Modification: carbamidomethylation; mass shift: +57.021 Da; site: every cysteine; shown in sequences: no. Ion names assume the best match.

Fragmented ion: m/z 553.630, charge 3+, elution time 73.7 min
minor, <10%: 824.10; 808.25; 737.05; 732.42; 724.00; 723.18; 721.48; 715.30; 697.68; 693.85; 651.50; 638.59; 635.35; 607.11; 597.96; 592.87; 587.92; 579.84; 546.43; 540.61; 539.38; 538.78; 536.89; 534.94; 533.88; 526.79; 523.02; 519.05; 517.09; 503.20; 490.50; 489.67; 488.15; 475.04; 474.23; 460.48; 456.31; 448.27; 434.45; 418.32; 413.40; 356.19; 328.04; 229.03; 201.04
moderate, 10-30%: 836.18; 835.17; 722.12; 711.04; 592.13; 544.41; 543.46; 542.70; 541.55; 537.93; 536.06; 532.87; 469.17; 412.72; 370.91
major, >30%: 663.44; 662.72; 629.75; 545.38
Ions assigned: [(412.72, "b8++"), (469.17, "b9++"), (597.96, "b6"), (607.11, "y5"), (711.04, "b7"), (722.12, "y6"), (723.18, "y6 iso1"), (824.10, "b8"), (835.17, "y7"), (836.18, "y7 iso1")]
Proposed sequence: NANLANLLIDPEFSK (prob. 90%)
Share of listed intensity explained: 18%
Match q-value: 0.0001

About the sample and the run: Digestion: trypsin. The data were collected using CID fragmentation. The fragment scans are low resolution (about ±0.5 m/z).